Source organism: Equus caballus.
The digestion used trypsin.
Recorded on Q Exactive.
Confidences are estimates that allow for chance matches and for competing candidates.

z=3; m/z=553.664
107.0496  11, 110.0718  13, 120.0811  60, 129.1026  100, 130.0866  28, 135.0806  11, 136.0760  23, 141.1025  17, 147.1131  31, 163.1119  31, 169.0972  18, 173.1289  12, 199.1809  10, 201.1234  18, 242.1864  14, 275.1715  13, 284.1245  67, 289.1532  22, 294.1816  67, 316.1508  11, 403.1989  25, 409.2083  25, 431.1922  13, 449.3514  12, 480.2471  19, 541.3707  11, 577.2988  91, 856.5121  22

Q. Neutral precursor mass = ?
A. 1657.970 Da [(m/z − 1.00728) × 3].

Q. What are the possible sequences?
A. LKVSLLSDLLPADFK, probability 99%

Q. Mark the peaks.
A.
147.1131 y1
294.1816 y2
409.2083 y3
480.2471 y4
577.2988 y5
289.1532 y5++
242.1864 b2
541.3707 b5
856.5121 b8
129.1026 y1-H2O
130.0866 y1-NH3
141.1025 int. PA-CO
169.0972 int. PA
173.1289 int. SL-CO
201.1234 int. SL
284.1245 int. PAD
316.1508 int. LSD
431.1922 int. PADF
120.0811 imm(F)

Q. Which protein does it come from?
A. Fibrinogen A-alpha chain (O97641), residues 54 to 68; the same sequence is also encoded elsewhere (other genes: 1).